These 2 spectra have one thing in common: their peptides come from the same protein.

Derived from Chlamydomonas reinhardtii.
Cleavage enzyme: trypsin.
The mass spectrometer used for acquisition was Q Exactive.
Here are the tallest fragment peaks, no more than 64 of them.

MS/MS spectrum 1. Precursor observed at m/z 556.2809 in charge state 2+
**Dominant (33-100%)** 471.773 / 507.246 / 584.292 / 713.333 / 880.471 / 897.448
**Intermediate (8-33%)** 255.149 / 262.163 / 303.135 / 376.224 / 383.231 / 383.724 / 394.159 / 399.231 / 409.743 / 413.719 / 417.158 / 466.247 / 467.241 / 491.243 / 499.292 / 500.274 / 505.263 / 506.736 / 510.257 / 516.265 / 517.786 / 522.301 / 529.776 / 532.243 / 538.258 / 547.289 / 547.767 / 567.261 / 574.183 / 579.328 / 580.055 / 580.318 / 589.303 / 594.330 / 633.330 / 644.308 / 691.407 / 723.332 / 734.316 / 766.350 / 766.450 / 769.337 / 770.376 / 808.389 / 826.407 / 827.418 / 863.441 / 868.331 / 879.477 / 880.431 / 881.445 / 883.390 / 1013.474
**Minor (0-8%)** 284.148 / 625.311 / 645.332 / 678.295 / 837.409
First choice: VDALEGQHSR, very strong
Annotated peaks:
399.23  b4
413.72  y7 2+
506.74  y9 2+
510.26  b5-H2O
547.77  p-NH3 2+
567.26  y5-NH3
584.29  y5
713.33  b7
808.39  y7-H2O
826.41  y7
880.43  y8-NH3
897.45  y8

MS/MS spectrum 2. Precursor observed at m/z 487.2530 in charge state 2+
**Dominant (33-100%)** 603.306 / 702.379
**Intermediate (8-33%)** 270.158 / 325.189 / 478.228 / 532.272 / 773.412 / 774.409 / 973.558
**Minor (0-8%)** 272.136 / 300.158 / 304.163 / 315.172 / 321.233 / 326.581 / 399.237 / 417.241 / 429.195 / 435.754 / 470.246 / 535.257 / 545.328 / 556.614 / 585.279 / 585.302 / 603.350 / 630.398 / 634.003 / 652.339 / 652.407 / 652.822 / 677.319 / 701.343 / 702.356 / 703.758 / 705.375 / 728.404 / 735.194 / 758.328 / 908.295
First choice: EAAVADLER, very strong
Annotated peaks:
304.16  y2
399.24  y3-H2O
417.24  y3
429.20  internal ADLE
532.27  y4
585.30  y5-H2O
603.31  y5
652.34  b7-H2O
702.38  y6
773.41  y7

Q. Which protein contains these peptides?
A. Uncharacterized protein (CHLRE_18g749797v5, A0A2K3CNK3).